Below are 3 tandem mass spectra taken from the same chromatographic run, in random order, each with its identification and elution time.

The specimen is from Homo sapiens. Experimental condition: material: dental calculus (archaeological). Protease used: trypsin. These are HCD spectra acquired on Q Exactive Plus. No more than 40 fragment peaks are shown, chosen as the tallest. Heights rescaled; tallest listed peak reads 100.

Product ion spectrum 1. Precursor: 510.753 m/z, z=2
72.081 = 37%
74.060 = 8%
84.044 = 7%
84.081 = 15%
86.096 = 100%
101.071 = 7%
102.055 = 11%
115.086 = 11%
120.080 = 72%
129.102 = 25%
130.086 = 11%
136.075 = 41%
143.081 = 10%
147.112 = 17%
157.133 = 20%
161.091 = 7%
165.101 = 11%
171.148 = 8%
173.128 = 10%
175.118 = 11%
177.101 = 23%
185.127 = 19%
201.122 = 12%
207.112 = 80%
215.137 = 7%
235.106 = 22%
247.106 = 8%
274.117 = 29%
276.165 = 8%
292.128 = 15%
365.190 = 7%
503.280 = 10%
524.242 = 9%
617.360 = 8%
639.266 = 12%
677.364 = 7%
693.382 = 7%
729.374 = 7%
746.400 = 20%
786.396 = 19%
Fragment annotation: 147.112 [y1]; 503.280 [y4]; 729.374 [y6]; 365.190 [y6^2+]; 786.396 [y7]; 235.106 [b2]; 292.128 [b3]; 129.102 [y1-H2O]; 130.086 [y1-NH3]; 274.117 [b3-H2O]; 207.112 [a2]; 84.044 [E-H2O immonium]; 84.081 [K-NH3 immonium]; 86.096 [L/I immonium]; 101.071 [Q immonium]; 102.055 [E immonium]; 120.080 [F immonium]
Assignment: SFGPEDLQK (fairly confident, 95%)
Retention time: 45.0 min

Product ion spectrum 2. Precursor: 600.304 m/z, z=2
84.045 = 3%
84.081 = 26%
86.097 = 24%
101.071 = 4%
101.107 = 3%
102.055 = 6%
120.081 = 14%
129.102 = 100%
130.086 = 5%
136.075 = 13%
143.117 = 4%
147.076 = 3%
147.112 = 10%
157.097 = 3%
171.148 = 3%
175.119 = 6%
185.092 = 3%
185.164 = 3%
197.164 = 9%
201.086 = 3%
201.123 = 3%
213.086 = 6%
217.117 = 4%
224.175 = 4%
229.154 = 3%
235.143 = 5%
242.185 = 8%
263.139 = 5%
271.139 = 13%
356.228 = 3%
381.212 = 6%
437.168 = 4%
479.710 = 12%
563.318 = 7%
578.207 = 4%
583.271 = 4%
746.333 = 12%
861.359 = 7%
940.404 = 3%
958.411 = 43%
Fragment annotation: 147.112 [y1]; 381.212 [y3]; 583.271 [y5]; 746.333 [y6]; 861.359 [y7]; 958.411 [y8]; 479.710 [y8^2+]; 242.185 [b2]; 129.102 [y1-H2O]; 130.086 [y1-NH3]; 940.404 [y8-H2O]; 224.175 [b2-H2O]; 101.107 [a1]; 185.092 [internal PD-CO]; 213.086 [internal PD]; 437.168 [internal SDSF]; 578.207 [internal PDYSD]; 84.081 [K-NH3 immonium]; 86.097 [L/I immonium]; 120.081 [F immonium]; 136.075 [Y immonium]
Assignment: KIPDYSDSFK (confident, 99%)
Retention time: 47.8 min

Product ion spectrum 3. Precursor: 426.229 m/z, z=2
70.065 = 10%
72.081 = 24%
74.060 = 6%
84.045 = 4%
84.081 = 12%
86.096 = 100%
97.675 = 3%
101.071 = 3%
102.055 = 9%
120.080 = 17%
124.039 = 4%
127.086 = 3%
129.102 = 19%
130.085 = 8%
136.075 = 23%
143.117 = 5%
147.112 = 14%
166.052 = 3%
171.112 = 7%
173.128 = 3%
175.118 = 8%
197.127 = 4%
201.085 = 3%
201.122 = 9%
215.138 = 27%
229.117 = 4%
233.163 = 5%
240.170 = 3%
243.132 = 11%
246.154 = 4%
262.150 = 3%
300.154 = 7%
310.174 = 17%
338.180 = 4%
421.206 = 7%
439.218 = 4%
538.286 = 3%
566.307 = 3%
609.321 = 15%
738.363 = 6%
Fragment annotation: 147.112 [y1]; 310.174 [y2]; 439.218 [y3]; 538.286 [y4]; 609.321 [y5]; 738.363 [y6]; 243.132 [b2]; 129.102 [y1-H2O]; 130.085 [y1-NH3]; 421.206 [y3-H2O]; 215.138 [a2]; 143.117 [internal AV-CO]; 171.112 [internal AV]; 201.085 [internal EA]; 201.122 [internal VQ(+0.98)-CO]; 229.117 [internal VQ(+0.98)]; 300.154 [internal EAV]; 72.081 [V immonium]; 84.045 [E-H2O immonium]; 84.081 [K-NH3 immonium]; 86.096 [L/I immonium]; 102.055 [E immonium]; 136.075 [Y immonium]
Assignment: LEAVQ(+0.98)YK (confident, 99%)
Retention time: 29.1 min